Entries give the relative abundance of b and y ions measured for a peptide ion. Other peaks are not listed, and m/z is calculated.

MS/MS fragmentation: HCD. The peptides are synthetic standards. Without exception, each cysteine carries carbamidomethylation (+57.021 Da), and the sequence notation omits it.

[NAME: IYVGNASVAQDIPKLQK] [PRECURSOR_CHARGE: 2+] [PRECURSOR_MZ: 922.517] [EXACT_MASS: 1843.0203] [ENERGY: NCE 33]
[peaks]
#1 147.113 <40> y1
#2 275.171 <90> y2
#3 277.155 <500> b2
#4 376.223 <40> b3
#5 388.255 <140> y3
#6 433.245 <30> b4
#7 516.350 <50> y4
#8 520.809 <10> y9++
#9 547.287 <20> b5
#10 613.403 <1000> y5
#11 618.325 <70> b6
#12 706.399 <10> y13++
#13 726.487 <230> y6
#14 734.910 <70> y14++
#15 784.444 <120> y15++
#16 804.425 <10> b8
#17 841.514 <120> y7
#18 865.975 <40> y16++
#19 875.462 <10> b9
#20 969.573 <120> y8
#21 1040.610 <420> y9
#22 1118.548 <30> b11
#23 1139.678 <140> y10
#24 1226.710 <290> y11
#25 1231.632 <10> b12
#26 1297.747 <100> y12
#27 1411.790 <50> y13
#28 1468.812 <180> y14
#29 1567.880 <50> y15

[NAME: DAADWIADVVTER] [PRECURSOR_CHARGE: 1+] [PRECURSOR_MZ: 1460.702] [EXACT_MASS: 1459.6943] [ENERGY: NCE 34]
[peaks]
#1 175.119 <390> y1
#2 187.071 <40> b2
#3 258.108 <30> b3
#4 304.162 <50> y2
#5 373.135 <160> b4
#6 405.209 <60> y3
#7 504.278 <70> y4
#8 559.215 <230> b5
#9 603.346 <1000> y5
#10 672.299 <150> b6
#11 718.373 <60> y6
#12 743.336 <60> b7
#13 789.410 <30> y7
#14 858.363 <60> b8
#15 902.494 <40> y8
#16 957.431 <70> b9
#17 1088.573 <950> y9
#18 1203.600 <40> y10
#19 1274.638 <40> y11
#20 1345.675 <350> y12

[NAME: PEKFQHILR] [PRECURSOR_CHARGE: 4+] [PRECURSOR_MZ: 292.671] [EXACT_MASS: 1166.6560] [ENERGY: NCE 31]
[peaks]
#1 175.119 <520> y1
#2 201.147 <20> y3++
#3 227.103 <160> b2
#4 256.466 <30> b6+++
#5 269.677 <220> y4++
#6 288.203 <1000> y2
#7 333.706 <10> y5++
#8 355.198 <10> b3
#9 384.195 <30> b6++
#10 401.287 <520> y3
#11 407.240 <80> y6++
#12 471.288 <10> y7++
#13 502.266 <10> b4
#14 538.346 <240> y4
#15 666.405 <50> y5
#16 813.473 <20> y6

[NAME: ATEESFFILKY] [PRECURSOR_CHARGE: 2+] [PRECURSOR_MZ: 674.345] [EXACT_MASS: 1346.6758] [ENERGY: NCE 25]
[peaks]
#1 173.092 <470> b2
#2 182.081 <250> y1
#3 302.135 <110> b3
#4 310.176 <1000> y2
#5 423.260 <470> y3
#6 431.177 <150> b4
#7 518.209 <90> b5
#8 536.344 <260> y4
#9 583.808 <40> b10++
#10 588.303 <100> y9++
#11 638.827 <110> y10++
#12 683.413 <340> y5
#13 812.346 <150> b7
#14 830.481 <260> y6
#15 917.513 <590> y7
#16 925.430 <310> b8
#17 1038.514 <240> b9
#18 1046.556 <610> y8
#19 1166.609 <20> b10
#20 1175.598 <740> y9
#21 1276.646 <50> y10

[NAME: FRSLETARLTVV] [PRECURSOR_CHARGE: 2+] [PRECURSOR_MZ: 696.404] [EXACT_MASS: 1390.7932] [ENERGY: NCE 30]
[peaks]
#1 118.086 <90> y1
#2 217.155 <240> y2
#3 304.177 <460> b2
#4 391.209 <120> b3
#5 481.264 <510> b8++
#6 537.806 <160> b9++
#7 588.330 <250> b10++
#8 622.870 <160> y11++
#9 633.336 <510> b5
#10 637.864 <940> b11++
#11 658.425 <120> y6
#12 759.472 <580> y7
#13 888.515 <270> y8
#14 1001.599 <260> y9
#15 1088.631 <1000> y10

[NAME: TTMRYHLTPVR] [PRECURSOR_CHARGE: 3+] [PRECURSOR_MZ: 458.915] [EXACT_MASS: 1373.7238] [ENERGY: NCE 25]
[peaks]
#1 175.119 <164> y1
#2 186.124 <73> y3++
#3 203.103 <127> b2
#4 236.648 <55> y4++
#5 293.190 <18> y5++
#6 361.719 <36> y6++
#7 371.240 <818> y3
#8 395.687 <746> b6++
#9 452.229 <545> b7++
#10 472.288 <1000> y4
#11 490.244 <36> b4
#12 502.753 <364> b8++
#13 521.301 <55> y8++
#14 585.372 <509> y5
#15 586.821 <945> y9++
#16 600.813 <36> b10++
#17 637.345 <473> y10++
#18 653.308 <55> b5
#19 790.366 <418> b6

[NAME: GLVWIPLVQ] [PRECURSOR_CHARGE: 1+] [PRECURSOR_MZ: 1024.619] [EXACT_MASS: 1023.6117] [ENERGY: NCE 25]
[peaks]
#1 246.145 <70> y2
#2 270.181 <70> b3
#3 456.282 <1000> y4
#4 569.345 <320> b5
#5 666.397 <40> b6
#6 755.445 <20> y6
#7 779.481 <40> b7
#8 878.550 <130> b8

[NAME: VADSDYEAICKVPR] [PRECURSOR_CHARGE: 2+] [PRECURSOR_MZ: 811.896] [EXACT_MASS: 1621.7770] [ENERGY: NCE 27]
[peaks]
#1 171.113 <210> b2
#2 175.119 <180> y1
#3 272.172 <910> y2
#4 286.140 <210> b3
#5 371.240 <460> y3
#6 373.172 <70> b4
#7 488.199 <260> b5
#8 499.335 <210> y4
#9 568.300 <400> y9++
#10 625.814 <220> y10++
#11 651.262 <70> b6
#12 659.366 <830> y5
#13 669.330 <1000> y11++
#14 726.843 <910> y12++
#15 762.362 <520> y13++
#16 772.450 <530> y6
#17 843.487 <900> y7
#18 851.342 <270> b8
#19 964.426 <70> b9
#20 972.530 <730> y8
#21 1135.593 <570> y9
#22 1250.620 <230> y10
#23 1337.652 <70> y11
#24 1351.620 <410> b12
#25 1452.679 <170> y12

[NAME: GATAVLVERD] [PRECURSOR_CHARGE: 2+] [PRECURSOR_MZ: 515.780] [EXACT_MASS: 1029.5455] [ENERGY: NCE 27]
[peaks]
#1 129.066 <40> b2
#2 134.045 <140> y1
#3 230.114 <160> b3
#4 290.146 <80> y2
#5 301.151 <240> b4
#6 365.708 <30> y6++
#7 400.219 <180> b5
#8 401.227 <40> y7++
#9 419.188 <190> y3
#10 449.261 <40> b9++
#11 451.751 <40> y8++
#12 487.269 <30> y9++
#13 513.303 <80> b6
#14 518.257 <480> y4
#15 631.341 <1000> y5
#16 730.409 <570> y6
#17 801.446 <210> y7
#18 897.515 <30> b9
#19 902.494 <70> y8